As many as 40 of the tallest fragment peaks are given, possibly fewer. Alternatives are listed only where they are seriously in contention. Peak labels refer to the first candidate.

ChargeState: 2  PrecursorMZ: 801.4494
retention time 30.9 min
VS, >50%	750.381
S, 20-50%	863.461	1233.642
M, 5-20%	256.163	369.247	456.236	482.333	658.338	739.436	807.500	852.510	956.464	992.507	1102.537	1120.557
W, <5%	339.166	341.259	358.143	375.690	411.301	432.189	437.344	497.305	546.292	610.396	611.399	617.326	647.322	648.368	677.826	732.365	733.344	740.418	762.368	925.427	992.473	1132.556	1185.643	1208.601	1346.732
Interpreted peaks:
256.163 b3
369.247 b4
482.333 b5
610.396 b6
617.326 y10²⁺
732.365 y6-H2O
733.344 y6-NH3
739.436 b7
750.381 y6
852.510 b8
863.461 y7
992.507 y8
1102.537 y9-H2O
1120.557 y9
1233.642 y10
1346.732 y11
Putative peptide: AAIIIQEIPYQTNK
Estimated confidence: high
Competing matches: none close
Modified residues: none | Formula: C73H120N18O22 | Monoisotopic mass: 1600.8825 Da | Mass error: +1.1 ppm | Explained intensity: 75% | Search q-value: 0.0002 | Neutral mass: 1600.884 Da | Order not fixed by the main ion series: A1-I3, P9-K14

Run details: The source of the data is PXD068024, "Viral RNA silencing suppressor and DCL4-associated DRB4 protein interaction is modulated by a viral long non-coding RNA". Taxonomy: Nicotiana benthamiana. Sample conditions: material: leaf; treatment: TurboID-EYFP-p14 (bait); extract: streptavidin enrichment of biotinylated proteins; dose: 200 µM biotin; time: 40 h post-infiltration plus 6 h biotin; method: timsTOF Pro 2, DDA. The peptides result from digestion with trypsin.